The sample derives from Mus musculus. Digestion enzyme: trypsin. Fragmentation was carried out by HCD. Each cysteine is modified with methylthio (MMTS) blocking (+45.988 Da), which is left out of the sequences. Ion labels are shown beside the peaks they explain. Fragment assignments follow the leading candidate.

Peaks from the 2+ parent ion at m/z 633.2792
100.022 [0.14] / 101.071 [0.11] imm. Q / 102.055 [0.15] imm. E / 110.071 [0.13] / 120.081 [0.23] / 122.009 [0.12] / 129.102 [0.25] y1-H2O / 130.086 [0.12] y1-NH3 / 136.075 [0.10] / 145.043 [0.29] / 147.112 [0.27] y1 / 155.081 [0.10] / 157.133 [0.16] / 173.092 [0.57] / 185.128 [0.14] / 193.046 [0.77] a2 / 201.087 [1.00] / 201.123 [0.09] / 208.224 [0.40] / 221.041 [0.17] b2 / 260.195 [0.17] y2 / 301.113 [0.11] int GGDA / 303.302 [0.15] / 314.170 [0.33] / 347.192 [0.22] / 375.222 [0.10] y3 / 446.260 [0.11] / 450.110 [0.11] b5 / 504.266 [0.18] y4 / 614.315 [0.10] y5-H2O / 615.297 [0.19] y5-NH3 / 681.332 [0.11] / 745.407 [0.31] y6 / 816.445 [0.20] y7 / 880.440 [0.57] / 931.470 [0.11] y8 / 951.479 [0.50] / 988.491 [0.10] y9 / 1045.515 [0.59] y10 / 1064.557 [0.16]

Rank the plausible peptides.
ACGGDAIQEDLK
Conf.: 0.99

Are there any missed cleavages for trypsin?
No missed cleavages.

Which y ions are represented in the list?
y1, y2, y3, y4, y6, y7, y8, y9 and y10.

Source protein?
F-actin-uncapping protein LRRC16A (Carmil1, Q6EDY6), residues 711 to 722.

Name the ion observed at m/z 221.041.
m/z 221.041 is due to b2, that is, the first 2 residues (AC), charge 1+.